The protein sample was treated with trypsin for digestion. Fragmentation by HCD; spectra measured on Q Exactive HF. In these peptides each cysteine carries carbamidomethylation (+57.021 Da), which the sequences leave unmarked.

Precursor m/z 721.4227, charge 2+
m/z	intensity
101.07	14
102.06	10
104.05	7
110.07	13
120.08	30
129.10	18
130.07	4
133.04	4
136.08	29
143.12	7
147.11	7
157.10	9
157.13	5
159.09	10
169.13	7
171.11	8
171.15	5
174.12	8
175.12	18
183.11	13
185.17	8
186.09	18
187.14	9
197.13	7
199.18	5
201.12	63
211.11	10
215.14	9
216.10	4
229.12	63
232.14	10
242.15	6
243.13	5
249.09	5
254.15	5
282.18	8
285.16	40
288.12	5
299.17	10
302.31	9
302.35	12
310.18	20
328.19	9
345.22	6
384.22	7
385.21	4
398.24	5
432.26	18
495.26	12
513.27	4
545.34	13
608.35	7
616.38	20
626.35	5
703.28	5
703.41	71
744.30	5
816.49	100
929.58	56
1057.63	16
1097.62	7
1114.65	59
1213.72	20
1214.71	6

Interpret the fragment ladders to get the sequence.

The precursor sits at m/z 721.4227 with charge 2+, so the neutral mass is 1440.831 Da.

y ions read from the C-terminal end; the starting point is water plus a proton (19.018):
y1 175.12: +156.10 = R
y2 232.14: +57.02 = G
y3 345.22: +113.08 = L/I
y4 432.26: +87.04 = S
y5 545.34: +113.08 = L/I
y6 616.38: +71.04 = A
y7 703.41: +87.03 = S
y8 816.49: +113.08 = L/I
y9 929.58: +113.09 = L/I
y10 1057.63: +128.05 = Q
y11 1114.65: +57.02 = G
y12 1213.72: +99.07 = V
Subtracting the last y ion from MH+: 228.12 = a gap (could be D + L/I, or E + V, in either order)

b series, N-terminal end first, starting from the mass of a proton (1.007):
b2 229.12: +228.11 = a gap (could be D + L/I, or E + V, or M + P, in either order)
b3 328.19: +99.07 = V
b4 385.21: +57.02 = G
b5 513.27: +128.06 = Q
b6 626.35: +113.08 = L/I
b(n) 1097.62: +471.27 = unidentified residues
Last b -> MH+ - H2O (whole peptide): 326.21 = unidentified residues

What the steps support is (228.11 Da)VGQLLSALSLGR; they leave the rest open. Read L as L or I.

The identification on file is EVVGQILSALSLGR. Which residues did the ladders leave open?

228.11: EV, 228.111 by calculation
Total: 1440.830 Da calculated, 1440.831 Da from the precursor.

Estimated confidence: 0.99
Fragment annotation: immonium Q (101.07), a1 (102.06), VG-CO internal (129.10), LG-CO internal (143.12), VG internal (157.10), LG internal (171.11), y1 (175.12), GQ internal (186.09), a2 (201.12), b2-H2O (211.11), b2 (229.12), y2 (232.14), QI internal (242.15), VGQ internal (285.16), GQI internal (299.17), b3-H2O (310.18), b3 (328.19), y3 (345.22), VVGQ internal (384.22), b4 (385.21), VGQI internal (398.24), y4 (432.26), b5-H2O (495.26), b5 (513.27), y5 (545.34), b6-H2O (608.35), y6 (616.38), b6 (626.35), y7 (703.41), y8 (816.49), y9 (929.58), y10 (1057.63), b11 (1097.62), y11 (1114.65), y12 (1213.72)